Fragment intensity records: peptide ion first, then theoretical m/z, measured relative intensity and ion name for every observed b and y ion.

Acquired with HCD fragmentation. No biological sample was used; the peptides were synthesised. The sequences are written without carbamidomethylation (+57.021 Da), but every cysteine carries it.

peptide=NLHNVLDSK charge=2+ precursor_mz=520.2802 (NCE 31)
147.113 360 y1
228.134 73 b2
234.145 999 y2
289.656 7 b5++
338.187 67 y6++
349.172 109 y3
365.193 186 b3
403.711 3 b7++
406.717 399 y7++
462.256 85 y4
463.259 85 y8++
479.236 116 b4
561.324 88 y5
578.305 119 b5
675.367 329 y6
691.389 79 b6
806.416 164 b7
812.426 263 y7
925.510 6 y8

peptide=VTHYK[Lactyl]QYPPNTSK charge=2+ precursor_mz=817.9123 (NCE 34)
147.113 95 y1
234.145 153 y2
338.182 414 b3
501.246 152 b4
546.288 138 y5
643.341 999 y6
701.344 127 b11++
701.362 127 b5
717.854 119 y11++
768.378 120 y12++
806.404 143 y7
829.420 164 b6
992.484 227 b7
1134.579 205 y9
1297.642 154 y10

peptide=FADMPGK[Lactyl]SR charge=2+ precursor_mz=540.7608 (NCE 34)
175.119 197 y1
219.113 168 b2
262.151 37 y2
308.674 126 y5++
334.140 583 b3
374.195 10 y6++
462.267 6 y3
465.180 5 b4
519.289 85 y4
616.341 999 y5
747.382 235 y6
862.409 334 y7
933.446 102 y8

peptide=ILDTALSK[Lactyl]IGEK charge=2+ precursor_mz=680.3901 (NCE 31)
147.113 759 y1
227.175 559 b2
276.155 54 y2
333.177 398 y3
342.202 324 b3
367.208 10 y6++
443.250 159 b4
446.261 270 y4
459.269 44 y8++
514.287 165 b5
627.371 22 b6
646.377 328 y5
733.409 548 y6
846.493 669 y7
914.519 31 b8
917.530 535 y8
1018.578 190 y9
1133.605 999 y10
1213.667 6 b11
1246.689 239 y11

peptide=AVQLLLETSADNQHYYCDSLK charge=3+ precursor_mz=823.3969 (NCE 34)
147.113 410 y1
171.113 347 b2
260.197 125 y2
299.171 999 b3
347.229 279 y3
412.255 431 b4
462.256 65 y4
525.340 143 b5
622.286 214 y5
757.322 99 y12++
785.350 336 y6
800.838 179 y13++
851.362 161 y14++
915.884 124 y15++
948.413 286 y7
972.426 156 y16++
1085.472 286 y8
1213.531 92 y9
1327.574 66 y10
1442.600 101 y11
1701.717 68 y14

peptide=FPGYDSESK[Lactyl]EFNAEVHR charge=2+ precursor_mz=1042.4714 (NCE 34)
175.119 760 y1
245.128 394 b2
302.150 597 b3
312.178 651 y2
411.246 648 y3
465.213 72 b4
540.289 315 y4
580.240 370 b5
611.326 409 y5
725.369 596 y6
837.352 73 b14++
872.437 821 y7
968.937 445 y16++
1001.480 999 y8
1201.596 560 y9
1212.505 77 b10
1288.628 967 y10
1417.671 416 y11
1504.703 884 y12
1619.730 668 y13
1782.793 120 y14
1839.814 402 y15

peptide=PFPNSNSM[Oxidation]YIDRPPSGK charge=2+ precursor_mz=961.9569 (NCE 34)
147.113 137 y1
245.128 458 b2
388.219 169 y4
485.272 645 y5
641.373 999 y6
756.400 279 y7
839.896 720 y15++
869.484 379 y8
913.431 234 y16++
1032.547 506 y9
1266.615 199 y11
1467.690 343 y13

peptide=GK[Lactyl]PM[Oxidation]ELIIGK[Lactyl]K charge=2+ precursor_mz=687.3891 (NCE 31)
147.113 511 y1
258.145 782 b2
404.250 187 y3
502.233 13 b4
510.294 7 y8++
517.334 243 y4
558.820 999 y9++
614.336 35 b10++
630.419 107 y5
743.503 80 y6
872.545 170 y7
970.528 47 b8
1019.581 110 y8
1027.549 40 b9
1116.633 476 y9

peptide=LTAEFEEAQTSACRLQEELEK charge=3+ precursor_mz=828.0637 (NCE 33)
147.113 271 y1
215.139 255 b2
276.155 193 y2
389.239 308 y3
415.219 80 b4
518.282 362 y4
647.325 453 y5
775.383 756 y6
888.467 999 y7

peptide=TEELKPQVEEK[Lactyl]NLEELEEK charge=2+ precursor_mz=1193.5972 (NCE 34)
147.113 91 y1
231.098 749 b2
276.155 106 y2
360.140 999 b3
473.224 159 b4
647.325 170 y5
870.439 123 b14++
1785.875 127 y14

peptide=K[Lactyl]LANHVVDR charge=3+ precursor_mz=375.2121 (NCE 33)
175.119 972 y1
290.146 138 y2
313.174 433 y5++
314.207 99 b2
370.196 130 y6++
385.245 128 b3
389.214 999 y3
405.714 145 y7++
462.257 94 y8++
488.283 811 y4
499.287 54 b4
625.342 225 y5
636.346 61 b5
739.385 113 y6
810.422 72 y7

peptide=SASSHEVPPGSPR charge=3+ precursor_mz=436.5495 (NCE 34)
159.076 179 b2
175.119 590 y1
257.143 106 y5++
272.172 212 y2
305.669 148 y6++
416.225 230 y4
513.278 999 y5
599.242 314 b6
610.331 457 y6
698.310 252 b7

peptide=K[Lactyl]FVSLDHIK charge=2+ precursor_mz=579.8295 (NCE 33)
147.113 484 y1
260.197 143 y2
348.192 605 b2
397.256 284 y3
447.260 494 b3
450.235 64 b7++
512.283 140 y4
625.367 88 y5
712.399 683 y6
811.467 999 y7
958.536 402 y8

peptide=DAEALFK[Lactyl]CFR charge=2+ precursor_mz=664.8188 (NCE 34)
175.119 382 y1
187.071 999 b2
316.114 937 b3
322.187 184 y2
387.151 582 b4
471.747 27 y6++
500.235 92 b5
647.304 58 b6
942.487 29 y6